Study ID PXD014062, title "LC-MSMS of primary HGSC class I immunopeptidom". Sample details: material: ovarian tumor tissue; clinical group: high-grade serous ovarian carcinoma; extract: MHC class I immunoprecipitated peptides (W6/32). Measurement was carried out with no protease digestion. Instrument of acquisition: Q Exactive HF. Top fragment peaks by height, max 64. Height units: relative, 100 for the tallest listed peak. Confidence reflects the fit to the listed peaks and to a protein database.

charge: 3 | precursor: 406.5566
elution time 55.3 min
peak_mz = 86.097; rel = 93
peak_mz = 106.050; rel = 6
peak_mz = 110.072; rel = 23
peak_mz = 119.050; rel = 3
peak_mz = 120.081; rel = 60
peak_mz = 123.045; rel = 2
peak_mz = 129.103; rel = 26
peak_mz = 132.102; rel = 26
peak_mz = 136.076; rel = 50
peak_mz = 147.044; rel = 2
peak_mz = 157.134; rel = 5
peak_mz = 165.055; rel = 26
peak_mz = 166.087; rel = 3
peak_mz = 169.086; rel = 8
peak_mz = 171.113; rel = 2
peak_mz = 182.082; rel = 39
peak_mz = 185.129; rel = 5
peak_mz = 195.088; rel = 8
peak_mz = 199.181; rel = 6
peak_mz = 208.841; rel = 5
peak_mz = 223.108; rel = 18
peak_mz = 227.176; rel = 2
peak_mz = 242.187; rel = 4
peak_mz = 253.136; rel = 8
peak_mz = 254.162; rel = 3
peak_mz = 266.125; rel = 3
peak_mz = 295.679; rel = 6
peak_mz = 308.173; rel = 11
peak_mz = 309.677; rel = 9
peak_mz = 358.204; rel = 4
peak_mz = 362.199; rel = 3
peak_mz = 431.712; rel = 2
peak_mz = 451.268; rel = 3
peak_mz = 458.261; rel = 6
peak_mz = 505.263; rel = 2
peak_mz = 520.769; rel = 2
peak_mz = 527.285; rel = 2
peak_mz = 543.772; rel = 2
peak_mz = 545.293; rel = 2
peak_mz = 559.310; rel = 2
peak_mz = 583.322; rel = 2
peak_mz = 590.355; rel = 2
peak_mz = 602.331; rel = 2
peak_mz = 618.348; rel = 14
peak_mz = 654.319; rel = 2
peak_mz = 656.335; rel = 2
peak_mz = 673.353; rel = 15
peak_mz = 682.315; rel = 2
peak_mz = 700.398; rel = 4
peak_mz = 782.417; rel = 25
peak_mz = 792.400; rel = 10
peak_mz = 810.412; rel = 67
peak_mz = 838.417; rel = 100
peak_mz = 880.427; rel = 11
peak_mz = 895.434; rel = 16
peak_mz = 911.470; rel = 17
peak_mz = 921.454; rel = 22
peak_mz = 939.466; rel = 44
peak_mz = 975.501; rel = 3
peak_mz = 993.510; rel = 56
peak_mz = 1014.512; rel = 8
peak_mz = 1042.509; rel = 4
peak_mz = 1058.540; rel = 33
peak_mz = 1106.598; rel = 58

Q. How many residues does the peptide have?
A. Number of residues: 11.

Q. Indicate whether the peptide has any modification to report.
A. No, none to report.

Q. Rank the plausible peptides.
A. KITDSAGHILY, probability 99%

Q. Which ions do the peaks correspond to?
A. 182.082 -> y1; 602.331 -> y5; 242.187 -> b2; 458.261 -> b4; 545.293 -> b5; 673.353 -> b7; 810.412 -> b8; 527.285 -> b5-H2O; 792.400 -> b8-H2O; 782.417 -> a8; 266.125 -> internal-AGH; 308.173 -> internal-GHI; 86.097 -> imm. L/I; 110.072 -> imm. H; 136.076 -> imm. Y

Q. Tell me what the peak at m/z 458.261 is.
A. The peak at m/z 458.261 is b4: the first 4 residues (KITD), charge 1+.